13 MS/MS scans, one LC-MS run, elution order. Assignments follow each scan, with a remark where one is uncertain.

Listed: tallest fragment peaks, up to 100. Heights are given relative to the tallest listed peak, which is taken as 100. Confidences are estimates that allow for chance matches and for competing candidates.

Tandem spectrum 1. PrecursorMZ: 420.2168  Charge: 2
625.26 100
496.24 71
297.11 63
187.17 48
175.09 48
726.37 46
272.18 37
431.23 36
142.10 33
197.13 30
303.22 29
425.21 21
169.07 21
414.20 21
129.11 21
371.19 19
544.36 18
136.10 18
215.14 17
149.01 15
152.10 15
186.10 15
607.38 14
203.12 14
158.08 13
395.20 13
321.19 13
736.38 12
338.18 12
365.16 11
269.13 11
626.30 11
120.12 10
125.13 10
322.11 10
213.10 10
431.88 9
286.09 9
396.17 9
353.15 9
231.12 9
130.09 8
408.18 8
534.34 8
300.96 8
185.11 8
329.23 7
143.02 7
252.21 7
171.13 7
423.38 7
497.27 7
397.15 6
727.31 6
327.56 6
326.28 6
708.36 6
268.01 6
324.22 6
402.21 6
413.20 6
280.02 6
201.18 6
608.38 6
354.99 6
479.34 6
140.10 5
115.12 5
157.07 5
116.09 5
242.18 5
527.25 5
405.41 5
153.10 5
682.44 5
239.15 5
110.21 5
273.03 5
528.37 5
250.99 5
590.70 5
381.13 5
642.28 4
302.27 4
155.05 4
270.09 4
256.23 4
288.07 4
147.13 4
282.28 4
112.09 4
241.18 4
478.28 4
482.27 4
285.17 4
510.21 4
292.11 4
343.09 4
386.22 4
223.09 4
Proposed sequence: LTEASYR
Probability correct: 98%
Intensity explained: 38%
Backbone bonds with an ion: 6 of 6
Residues the ladder does not order: none
Assigned peaks:
  136.10 imm(Y)
  157.07 y1-H2O
  158.08 y1-NH3
  175.09 y1
  187.17 a2
  197.13 b2-H2O
  215.14 b2
  321.19 y2-NH3
  338.18 y2
  408.18 y3-NH3
  425.21 y3
  478.28 y4-H2O
  496.24 y4
  497.27 y4+i
  625.26 y5
  626.30 y5+i
  708.36 y6-H2O
  726.37 y6
  727.31 y6+i

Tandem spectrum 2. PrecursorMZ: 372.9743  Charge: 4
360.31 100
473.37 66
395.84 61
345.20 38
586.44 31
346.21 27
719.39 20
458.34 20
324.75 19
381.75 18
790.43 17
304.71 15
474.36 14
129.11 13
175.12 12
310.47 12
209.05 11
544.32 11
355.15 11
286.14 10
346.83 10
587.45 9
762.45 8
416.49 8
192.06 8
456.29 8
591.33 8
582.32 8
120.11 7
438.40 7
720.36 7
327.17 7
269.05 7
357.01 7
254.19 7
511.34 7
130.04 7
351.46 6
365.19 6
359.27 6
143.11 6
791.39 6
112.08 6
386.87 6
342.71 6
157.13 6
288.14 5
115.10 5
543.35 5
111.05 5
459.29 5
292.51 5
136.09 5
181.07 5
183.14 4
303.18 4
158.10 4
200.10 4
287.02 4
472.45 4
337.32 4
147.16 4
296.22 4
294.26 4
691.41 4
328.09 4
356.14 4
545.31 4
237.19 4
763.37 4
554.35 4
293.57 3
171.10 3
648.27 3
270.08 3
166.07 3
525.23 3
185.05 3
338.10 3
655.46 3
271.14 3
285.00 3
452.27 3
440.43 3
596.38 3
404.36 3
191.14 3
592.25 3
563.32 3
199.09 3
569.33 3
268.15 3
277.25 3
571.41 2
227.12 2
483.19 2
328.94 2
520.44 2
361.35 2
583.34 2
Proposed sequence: AHRPEQAILGLRK
Probability correct: 98%
Intensity explained: 44%
Backbone bonds with an ion: 9 of 12
Residues the ladder does not order: A1-H2, P4-E5, G10-L11
Assigned peaks:
  129.11 y1-H2O
  147.16 y1
  191.14 b2-H2O
  209.05 b2
  286.14 y2-NH3
  303.18 y2
  360.31 b6(2+)
  365.19 b3
  395.84 b7(2+)
  473.37 y4
  474.36 y4+i
  586.44 y5
  587.45 y5+i
  591.33 b5
  592.25 b5+i
  719.39 b6
  720.36 b6+i
  790.43 b7
  791.39 b7+i

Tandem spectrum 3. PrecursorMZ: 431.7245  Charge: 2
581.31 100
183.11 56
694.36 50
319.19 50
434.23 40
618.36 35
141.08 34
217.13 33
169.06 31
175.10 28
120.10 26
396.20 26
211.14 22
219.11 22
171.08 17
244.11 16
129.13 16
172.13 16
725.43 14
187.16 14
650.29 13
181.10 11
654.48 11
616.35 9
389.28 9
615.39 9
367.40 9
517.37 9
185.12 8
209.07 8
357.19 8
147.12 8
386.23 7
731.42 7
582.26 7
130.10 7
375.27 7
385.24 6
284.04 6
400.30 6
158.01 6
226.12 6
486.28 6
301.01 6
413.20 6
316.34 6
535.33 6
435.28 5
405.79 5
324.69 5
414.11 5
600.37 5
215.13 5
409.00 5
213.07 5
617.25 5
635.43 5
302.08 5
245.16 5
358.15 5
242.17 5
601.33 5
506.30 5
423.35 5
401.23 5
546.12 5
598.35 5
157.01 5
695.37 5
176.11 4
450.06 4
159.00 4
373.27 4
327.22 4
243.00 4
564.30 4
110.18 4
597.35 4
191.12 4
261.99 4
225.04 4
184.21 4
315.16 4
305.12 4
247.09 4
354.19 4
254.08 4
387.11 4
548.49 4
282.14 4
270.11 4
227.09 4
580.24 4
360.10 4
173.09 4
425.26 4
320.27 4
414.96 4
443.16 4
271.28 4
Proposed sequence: APIFDGSR
Probability correct: 99%
Intensity explained: 39%
Backbone bonds with an ion: 6 of 7
Residues the ladder does not order: G6-S7
Assigned peaks:
  120.10 imm(F)
  141.08 a2
  169.06 b2
  175.10 y1
  244.11 y2-H2O
  282.14 b3
  319.19 y3
  396.20 y7(2+)
  434.23 y4
  435.28 y4+i
  581.31 y5
  582.26 y5+i
  694.36 y6
  695.37 y6+i

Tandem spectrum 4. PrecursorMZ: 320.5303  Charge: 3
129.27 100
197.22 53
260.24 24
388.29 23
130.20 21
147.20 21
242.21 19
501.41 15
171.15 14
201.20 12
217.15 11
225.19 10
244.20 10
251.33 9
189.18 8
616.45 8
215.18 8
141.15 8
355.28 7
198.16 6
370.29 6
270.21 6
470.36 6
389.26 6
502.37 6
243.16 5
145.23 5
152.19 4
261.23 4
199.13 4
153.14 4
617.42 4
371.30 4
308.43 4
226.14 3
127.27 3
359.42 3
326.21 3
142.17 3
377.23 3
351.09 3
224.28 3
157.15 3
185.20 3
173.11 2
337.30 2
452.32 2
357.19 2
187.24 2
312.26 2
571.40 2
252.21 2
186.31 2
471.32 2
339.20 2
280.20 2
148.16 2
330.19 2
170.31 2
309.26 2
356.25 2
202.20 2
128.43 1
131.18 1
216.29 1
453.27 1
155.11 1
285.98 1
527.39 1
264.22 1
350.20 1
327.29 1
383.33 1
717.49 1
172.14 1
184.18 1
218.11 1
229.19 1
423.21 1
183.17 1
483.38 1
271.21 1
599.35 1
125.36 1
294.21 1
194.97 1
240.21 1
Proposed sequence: ELTDIKIK
Probability correct: 85%
Competing matches: other - 15%
Intensity explained: 49%
Backbone bonds with an ion: 6 of 7
Residues the ladder does not order: E1-L2
Assigned peaks:
  129.27 y1-H2O
  147.20 y1
  215.18 a2
  225.19 b2-H2O
  242.21 y2-H2O
  251.33 y4(2+)
  260.24 y2
  326.21 b3-H2O
  359.42 y6(2+)
  370.29 y3-H2O
  388.29 y3
  389.26 y3+i
  501.41 y4
  502.37 y4+i
  616.45 y5
  617.42 y5+i

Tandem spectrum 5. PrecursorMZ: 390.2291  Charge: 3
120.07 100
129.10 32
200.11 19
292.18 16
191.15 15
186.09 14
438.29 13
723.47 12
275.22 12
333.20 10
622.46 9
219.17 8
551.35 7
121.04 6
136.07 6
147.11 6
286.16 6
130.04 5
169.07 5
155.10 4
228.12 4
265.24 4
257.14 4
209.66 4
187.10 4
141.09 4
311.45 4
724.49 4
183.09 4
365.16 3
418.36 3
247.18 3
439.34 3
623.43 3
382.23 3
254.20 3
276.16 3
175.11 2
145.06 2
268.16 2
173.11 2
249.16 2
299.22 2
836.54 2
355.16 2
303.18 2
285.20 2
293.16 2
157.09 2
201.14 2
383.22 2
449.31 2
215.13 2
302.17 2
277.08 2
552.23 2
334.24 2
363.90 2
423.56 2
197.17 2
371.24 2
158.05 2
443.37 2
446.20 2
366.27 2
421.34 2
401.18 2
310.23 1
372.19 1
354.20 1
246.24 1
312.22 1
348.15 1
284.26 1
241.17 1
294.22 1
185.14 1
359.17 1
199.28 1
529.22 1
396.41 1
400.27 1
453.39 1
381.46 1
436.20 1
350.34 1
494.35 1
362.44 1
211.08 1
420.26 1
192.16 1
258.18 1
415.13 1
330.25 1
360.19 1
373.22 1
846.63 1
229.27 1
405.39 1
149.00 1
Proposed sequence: FANITAIYKK
Probability correct: 99%
Intensity explained: 53%
Backbone bonds with an ion: 8 of 9
Residues the ladder does not order: F1-A2
Assigned peaks:
  120.07 imm(F)
  129.10 y1-H2O
  136.07 imm(Y)
  147.11 y1
  191.15 a2
  219.17 b2
  275.22 y2
  333.20 b3
  438.29 y3
  439.34 y3+i
  551.35 y4
  552.23 y4+i
  622.46 y5
  623.43 y5+i
  723.47 y6
  724.49 y6+i
  836.54 y7

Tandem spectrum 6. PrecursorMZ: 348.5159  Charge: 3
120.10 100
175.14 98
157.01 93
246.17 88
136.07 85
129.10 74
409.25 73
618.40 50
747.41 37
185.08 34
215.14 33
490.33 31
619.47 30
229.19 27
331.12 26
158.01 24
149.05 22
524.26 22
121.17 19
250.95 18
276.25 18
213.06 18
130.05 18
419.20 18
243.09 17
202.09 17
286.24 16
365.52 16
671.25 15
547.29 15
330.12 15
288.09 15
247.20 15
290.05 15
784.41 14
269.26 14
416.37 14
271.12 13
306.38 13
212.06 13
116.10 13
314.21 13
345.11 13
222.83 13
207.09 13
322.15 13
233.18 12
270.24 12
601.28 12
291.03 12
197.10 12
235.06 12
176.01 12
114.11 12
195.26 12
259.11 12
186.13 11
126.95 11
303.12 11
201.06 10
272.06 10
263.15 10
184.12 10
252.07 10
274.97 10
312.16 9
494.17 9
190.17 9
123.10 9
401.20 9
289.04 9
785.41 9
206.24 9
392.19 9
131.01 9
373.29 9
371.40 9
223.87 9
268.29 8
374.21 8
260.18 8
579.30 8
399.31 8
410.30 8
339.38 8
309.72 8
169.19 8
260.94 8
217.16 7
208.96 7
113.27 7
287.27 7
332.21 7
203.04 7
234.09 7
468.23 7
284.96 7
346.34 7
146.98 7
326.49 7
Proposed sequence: no peptide assigned

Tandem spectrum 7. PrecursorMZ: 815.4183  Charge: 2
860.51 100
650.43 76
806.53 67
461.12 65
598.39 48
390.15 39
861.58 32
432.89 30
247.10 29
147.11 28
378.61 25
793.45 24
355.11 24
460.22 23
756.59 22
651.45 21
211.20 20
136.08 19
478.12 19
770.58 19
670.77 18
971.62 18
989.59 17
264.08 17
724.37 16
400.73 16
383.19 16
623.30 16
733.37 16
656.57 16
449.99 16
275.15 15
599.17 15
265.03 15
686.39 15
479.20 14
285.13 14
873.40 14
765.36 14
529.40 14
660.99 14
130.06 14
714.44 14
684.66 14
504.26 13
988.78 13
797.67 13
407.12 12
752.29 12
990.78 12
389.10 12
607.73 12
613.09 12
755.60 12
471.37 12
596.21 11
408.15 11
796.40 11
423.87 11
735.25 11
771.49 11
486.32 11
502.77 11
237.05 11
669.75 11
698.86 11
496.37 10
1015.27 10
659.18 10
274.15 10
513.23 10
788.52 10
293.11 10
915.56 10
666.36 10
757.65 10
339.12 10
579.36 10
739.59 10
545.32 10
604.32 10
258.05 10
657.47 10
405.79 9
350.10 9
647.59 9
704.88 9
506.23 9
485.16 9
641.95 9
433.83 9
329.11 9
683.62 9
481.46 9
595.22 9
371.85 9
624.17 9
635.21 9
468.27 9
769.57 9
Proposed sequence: QYDAYEPLPGLHVK
Probability correct: 95%
Intensity explained: 39%
Backbone bonds with an ion: 8 of 13
Residues the ladder does not order: Q1-D3, P7-L8, P9-G10, H12-V13
Assigned peaks:
  130.06 y1-NH3
  136.08 imm(Y)
  147.11 y1
  264.08 a2
  274.15 b2-H2O
  275.15 b2-NH3
  383.19 y3
  389.10 b3-H2O
  390.15 b3-NH3
  407.12 b3
  460.22 b4-H2O
  461.12 b4-NH3
  478.12 b4
  496.37 y4
  623.30 b5-H2O
  650.43 y6
  651.45 y6+i
  752.29 b6-H2O
  806.53 precursor-H2O(2+)
  860.51 y8
  861.58 y8+i
  989.59 y9
  990.78 y9+i

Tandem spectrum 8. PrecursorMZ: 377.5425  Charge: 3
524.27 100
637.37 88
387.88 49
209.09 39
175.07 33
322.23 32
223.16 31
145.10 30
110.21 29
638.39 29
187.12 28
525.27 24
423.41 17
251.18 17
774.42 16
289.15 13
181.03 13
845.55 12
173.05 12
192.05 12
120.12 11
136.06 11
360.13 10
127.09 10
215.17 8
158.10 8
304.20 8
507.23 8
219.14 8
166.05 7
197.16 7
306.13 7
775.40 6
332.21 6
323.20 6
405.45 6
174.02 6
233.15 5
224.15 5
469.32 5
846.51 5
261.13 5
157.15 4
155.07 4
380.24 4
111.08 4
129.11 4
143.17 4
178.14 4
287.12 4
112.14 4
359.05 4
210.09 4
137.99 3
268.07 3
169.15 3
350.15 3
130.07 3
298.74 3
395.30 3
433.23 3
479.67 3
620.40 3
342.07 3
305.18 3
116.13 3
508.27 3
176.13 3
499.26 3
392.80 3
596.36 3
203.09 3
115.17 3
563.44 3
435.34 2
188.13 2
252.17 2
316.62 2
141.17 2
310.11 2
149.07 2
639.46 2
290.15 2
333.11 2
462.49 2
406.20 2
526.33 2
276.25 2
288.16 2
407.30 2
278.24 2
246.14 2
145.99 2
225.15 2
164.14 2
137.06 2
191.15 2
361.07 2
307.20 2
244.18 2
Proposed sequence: ATLAHIFAMR
Probability correct: 95%
Intensity explained: 53%
Backbone bonds with an ion: 7 of 9
Residues the ladder does not order: A1-T2, F7-A8
Assigned peaks:
  110.21 imm(H)
  120.12 imm(F)
  145.10 a2
  155.07 b2-H2O
  173.05 b2
  175.07 y1
  289.15 y2-NH3
  306.13 y2
  360.13 y3-NH3
  361.07 y3-NH3+i
  387.88 y6(2+)
  423.41 y7(2+)
  524.27 y4
  525.27 y4+i
  637.37 y5
  638.39 y5+i
  774.42 y6
  775.40 y6+i
  845.55 y7
  846.51 y7+i

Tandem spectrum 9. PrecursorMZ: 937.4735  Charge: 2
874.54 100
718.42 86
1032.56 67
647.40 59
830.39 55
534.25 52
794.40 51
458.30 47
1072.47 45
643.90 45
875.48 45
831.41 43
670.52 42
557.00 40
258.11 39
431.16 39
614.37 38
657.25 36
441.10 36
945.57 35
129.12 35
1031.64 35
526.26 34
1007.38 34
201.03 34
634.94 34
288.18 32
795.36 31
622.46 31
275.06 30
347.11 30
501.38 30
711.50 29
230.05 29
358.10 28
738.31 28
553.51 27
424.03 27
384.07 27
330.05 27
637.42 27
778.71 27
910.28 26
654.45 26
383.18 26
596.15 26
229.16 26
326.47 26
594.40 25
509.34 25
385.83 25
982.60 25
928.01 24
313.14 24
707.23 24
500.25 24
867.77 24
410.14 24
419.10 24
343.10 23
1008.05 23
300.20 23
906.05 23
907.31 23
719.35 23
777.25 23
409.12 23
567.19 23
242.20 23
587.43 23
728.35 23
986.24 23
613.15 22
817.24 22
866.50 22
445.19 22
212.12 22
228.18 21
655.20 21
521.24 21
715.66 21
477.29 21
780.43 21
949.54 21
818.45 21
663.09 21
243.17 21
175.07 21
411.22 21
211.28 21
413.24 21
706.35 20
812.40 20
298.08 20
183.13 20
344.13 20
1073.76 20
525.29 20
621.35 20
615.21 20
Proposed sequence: LSVEDSPNSAGVAIDMIR
Probability correct: 99%
Intensity explained: 23%
Backbone bonds with an ion: 12 of 17
Residues the ladder does not order: L1-S2, E4-S6, G11-V12, D15-M16
Assigned peaks:
  175.07 y1
  183.13 b2-H2O
  201.03 b2
  288.18 y2
  300.20 b3
  526.26 b5-H2O
  534.25 y4
  622.46 y12(2+)
  647.40 y5
  718.42 y6
  719.35 y6+i
  728.35 b7
  874.54 y8
  875.48 y8+i
  945.57 y9
  1032.56 y10

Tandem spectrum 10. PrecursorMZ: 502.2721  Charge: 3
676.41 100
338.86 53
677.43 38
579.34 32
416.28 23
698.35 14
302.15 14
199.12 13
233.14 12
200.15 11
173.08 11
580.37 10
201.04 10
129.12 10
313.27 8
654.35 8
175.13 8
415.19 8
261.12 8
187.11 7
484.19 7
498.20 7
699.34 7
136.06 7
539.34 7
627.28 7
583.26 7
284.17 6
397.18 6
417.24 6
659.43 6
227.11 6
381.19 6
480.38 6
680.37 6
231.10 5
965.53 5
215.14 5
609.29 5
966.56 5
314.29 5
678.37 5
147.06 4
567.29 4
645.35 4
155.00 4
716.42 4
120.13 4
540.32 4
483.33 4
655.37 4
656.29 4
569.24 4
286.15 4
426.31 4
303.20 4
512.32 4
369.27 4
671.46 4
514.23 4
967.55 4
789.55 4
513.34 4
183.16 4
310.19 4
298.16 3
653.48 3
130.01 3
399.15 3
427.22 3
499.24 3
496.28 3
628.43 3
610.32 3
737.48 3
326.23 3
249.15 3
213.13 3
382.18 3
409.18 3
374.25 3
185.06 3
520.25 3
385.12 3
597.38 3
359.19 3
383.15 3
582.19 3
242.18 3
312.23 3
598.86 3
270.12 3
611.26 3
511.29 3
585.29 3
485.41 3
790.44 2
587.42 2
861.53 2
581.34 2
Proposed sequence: AETLTEALPYLQR
Probability correct: 99%
Intensity explained: 48%
Backbone bonds with an ion: 7 of 12
Residues the ladder does not order: A1-T3, L4-E6, L11-Q12
Assigned peaks:
  136.06 imm(Y)
  173.08 a2
  175.13 y1
  284.17 b3-H2O
  302.15 b3
  338.86 y5(2+)
  397.18 b4-H2O
  416.28 y3
  417.24 y3+i
  579.34 y4
  580.37 y4+i
  645.35 b6
  676.41 y5
  677.43 y5+i
  698.35 b7-H2O
  699.34 b7-H2O+i
  716.42 b7
  789.55 y6

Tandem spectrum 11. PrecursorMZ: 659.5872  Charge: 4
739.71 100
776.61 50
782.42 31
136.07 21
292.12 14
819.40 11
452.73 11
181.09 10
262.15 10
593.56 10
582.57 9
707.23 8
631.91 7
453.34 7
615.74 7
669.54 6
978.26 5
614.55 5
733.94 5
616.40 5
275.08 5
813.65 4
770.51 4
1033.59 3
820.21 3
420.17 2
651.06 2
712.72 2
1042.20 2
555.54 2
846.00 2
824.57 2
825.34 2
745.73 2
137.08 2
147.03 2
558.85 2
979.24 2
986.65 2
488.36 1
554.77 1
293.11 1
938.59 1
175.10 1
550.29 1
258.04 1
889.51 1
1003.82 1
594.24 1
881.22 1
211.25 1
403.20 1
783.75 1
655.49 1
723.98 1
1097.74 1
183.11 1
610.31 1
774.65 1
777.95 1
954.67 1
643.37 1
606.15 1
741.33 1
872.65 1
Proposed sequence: no confident match

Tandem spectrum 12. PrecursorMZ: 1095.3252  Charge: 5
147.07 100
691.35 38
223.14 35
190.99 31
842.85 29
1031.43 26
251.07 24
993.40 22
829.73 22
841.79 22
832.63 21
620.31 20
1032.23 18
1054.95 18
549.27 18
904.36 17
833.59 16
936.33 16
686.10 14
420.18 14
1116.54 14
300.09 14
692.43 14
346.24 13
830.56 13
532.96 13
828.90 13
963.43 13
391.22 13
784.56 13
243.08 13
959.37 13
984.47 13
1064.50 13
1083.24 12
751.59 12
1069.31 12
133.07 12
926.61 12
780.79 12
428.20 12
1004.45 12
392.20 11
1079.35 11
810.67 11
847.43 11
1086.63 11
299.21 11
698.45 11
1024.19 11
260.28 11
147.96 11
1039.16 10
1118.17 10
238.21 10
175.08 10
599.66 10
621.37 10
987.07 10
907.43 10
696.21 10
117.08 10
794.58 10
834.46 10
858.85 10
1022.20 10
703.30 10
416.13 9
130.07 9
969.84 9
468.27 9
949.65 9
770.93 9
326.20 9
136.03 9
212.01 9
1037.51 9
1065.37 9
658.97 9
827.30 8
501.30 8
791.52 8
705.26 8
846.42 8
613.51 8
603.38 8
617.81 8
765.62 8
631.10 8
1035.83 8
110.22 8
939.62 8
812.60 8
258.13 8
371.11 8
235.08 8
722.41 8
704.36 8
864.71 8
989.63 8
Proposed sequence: unassigned

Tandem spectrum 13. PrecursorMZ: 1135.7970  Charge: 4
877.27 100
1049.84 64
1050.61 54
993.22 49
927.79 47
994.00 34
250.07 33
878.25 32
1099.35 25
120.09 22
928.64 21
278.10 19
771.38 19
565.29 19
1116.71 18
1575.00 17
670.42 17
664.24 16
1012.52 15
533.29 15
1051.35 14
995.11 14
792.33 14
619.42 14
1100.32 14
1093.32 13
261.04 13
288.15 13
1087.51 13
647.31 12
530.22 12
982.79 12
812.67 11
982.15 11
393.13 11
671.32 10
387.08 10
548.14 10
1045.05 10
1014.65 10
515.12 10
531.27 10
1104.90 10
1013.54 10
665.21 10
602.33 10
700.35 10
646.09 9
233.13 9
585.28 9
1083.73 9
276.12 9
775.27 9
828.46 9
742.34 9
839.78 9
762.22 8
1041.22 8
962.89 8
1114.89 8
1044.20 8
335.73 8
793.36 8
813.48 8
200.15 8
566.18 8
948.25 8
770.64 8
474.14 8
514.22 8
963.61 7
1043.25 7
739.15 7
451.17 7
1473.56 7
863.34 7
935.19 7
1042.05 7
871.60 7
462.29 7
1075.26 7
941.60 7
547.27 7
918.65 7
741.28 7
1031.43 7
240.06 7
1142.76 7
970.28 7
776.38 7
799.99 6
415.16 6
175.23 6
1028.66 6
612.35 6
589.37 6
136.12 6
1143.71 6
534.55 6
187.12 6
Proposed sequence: none found

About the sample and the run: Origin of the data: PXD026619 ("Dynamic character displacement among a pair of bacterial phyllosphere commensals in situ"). Species listed for the study: Rhizobium sp. Leaf68 and Sphingomonas sp. Leaf257. Two leaf commensal bacteria, Sphingomonas Leaf257 and Rhizobium Leaf68, were recovered from Arabidopsis phyllosphere after mono- or co-colonization and their proteomes compared. Growth on agar served as a reference to in planta conditions. The aim was to test whether co-occurrence shifts proteome allocation. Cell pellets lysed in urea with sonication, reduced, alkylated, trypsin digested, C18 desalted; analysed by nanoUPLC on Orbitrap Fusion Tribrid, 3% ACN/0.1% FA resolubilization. Cleaved with trypsin. The spectra come from Orbitrap Fusion, and fragmentation was by HCD. Fragment masses are of low resolution, good to about 0.5 m/z.